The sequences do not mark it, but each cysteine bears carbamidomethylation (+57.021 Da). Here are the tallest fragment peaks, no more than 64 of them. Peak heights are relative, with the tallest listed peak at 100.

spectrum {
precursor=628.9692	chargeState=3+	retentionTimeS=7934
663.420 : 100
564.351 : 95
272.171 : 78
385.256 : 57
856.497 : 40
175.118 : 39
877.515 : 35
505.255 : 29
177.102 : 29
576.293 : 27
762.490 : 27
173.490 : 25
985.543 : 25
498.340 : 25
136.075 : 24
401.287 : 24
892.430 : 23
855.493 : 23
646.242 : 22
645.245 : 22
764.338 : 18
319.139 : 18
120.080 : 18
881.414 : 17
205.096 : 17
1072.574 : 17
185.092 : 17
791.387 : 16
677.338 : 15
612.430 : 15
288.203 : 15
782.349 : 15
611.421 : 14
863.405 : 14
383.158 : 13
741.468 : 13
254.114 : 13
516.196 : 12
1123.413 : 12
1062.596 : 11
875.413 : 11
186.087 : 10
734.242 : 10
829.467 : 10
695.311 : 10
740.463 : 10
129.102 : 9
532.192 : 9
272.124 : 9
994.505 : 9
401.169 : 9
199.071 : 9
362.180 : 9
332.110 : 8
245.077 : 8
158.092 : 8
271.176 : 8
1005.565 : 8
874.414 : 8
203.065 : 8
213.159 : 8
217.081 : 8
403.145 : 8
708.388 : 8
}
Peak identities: 120.080 [immonium F]; 136.075 [immonium Y]; 158.092 [y1-NH3+]; 175.118 [y1+]; 177.102 [a2+]; 205.096 [b2+]; 271.176 [y2-NH3+]; 288.203 [y2+]; 319.139 [b3+]; 401.287 [y3+]; 564.351 [y4+]; 663.420 [y5+]; 762.490 [y6+]; 877.515 [y7+]; 1005.565 [y8+]; 1062.596 [y9+]; 1123.413 [b11+]
Sequence: GFNASGCEGQDVVYLLR 0.99
Formula: C81H125N23O27S | Theoretical neutral mass: 1883.8836 Da | Share of listed intensity explained: 38% | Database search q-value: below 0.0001 | Protein match: Hexokinase-3 (Hk3, Q3TRM8) | Order not fixed by the main ion series: G1-F2, A4-E8

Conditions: The sample originates from Mus musculus. Cleavage enzyme: trypsin. Instrument: Orbitrap Fusion Lumos; fragmentation: HCD.